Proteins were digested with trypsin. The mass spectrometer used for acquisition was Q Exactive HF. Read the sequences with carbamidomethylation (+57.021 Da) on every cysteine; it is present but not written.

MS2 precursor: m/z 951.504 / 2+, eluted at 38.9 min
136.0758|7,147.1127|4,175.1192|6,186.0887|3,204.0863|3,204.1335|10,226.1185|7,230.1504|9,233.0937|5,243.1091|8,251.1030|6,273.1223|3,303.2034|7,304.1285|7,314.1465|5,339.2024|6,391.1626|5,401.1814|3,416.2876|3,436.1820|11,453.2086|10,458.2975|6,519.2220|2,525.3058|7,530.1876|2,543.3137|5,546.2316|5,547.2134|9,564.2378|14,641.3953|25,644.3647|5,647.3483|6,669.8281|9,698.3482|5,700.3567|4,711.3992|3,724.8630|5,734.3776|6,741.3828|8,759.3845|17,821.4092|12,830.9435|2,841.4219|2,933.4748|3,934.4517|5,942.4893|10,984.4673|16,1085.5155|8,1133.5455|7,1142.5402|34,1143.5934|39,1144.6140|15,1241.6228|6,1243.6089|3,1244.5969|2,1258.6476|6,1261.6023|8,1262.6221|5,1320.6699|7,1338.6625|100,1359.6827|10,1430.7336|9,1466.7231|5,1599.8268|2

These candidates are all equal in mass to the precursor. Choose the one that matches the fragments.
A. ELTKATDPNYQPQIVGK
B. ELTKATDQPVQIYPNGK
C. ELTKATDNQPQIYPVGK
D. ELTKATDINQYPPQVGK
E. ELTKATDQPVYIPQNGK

ELTKATDPNYQPQIVGK, choice A. Count of matched b and y ions: 15 for A, 9 for B, 11 for C, 11 for D and 9 for E.

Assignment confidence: 0.99
Interpreted peaks:
immonium Y	136.08
y1	147.11
y2	204.13
y3	303.20
int PQI	339.20
y4	416.29
b5-H2O	525.31
b5	543.31
y6	641.40
b6	644.36
b7-H2O	741.38
b7	759.38
b15-NH3++	841.42
precursor-H2O++	942.49
b10	1133.55
y10	1143.59
y11-NH3	1241.62
b11-H2O	1243.61
b11-NH3	1244.60
y11	1258.65
b11	1261.60
y12	1359.68
y13	1430.73
b14	1599.83
Another precursor seems to contribute: YSANQPVGTYSSGSASGIR, 2+, precursor 951.45. Ions: y1 175.12, b2 251.10, b4 436.18, b5 564.24, y7 647.35, y8 734.38, y9 821.41, y10 984.47, y11 1085.52, y12 1142.54, y14 1338.66, y15 1466.72